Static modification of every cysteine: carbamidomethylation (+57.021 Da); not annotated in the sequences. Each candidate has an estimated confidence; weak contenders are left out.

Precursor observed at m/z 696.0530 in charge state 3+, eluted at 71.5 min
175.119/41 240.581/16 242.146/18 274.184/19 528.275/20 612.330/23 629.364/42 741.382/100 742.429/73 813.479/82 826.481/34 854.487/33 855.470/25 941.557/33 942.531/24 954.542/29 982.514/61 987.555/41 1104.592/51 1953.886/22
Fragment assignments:
y1 +R	175.119
y2 +V	274.184
y5 +QQV	629.364
y7 +AL	813.479
y8 +Q	941.557
y9 +Y	1104.592
b4	528.275
b6 +VN	741.382
b7 +L	854.487
b8 +Q	982.514
y5-NH3	612.330
int(LQ)	242.146
Peptide call: LREEVNLQYQALQQVVR (confidence 99%)
Formula: C91H152N28O28
Calculated mass: 2085.1331 Da
Precursor error: +2.0 ppm
Cleavages seen: 9 of 16
Protein match: Formate acetyltransferase (pflB, A0A0H2ZQE4)
Protein's organism: Streptococcus pneumoniae
Measured neutral mass: 2085.137 Da
Order not shown by the fragments: L1-E4, V5-N6, A11-L12, Q13-V15

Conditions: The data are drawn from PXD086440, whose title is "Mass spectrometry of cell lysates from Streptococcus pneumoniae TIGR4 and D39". Species in the dataset: Streptococcus pneumoniae TIGR4 and Streptococcus pneumoniae D39. Experimental condition: strain: TIGR4; genotype: wild type; material: cell lysate; extract: size-exclusion fractions 4-5, >10 kDa, SDS-PAGE band. Digestion enzyme: trypsin. Instrument used: Q Exactive HF.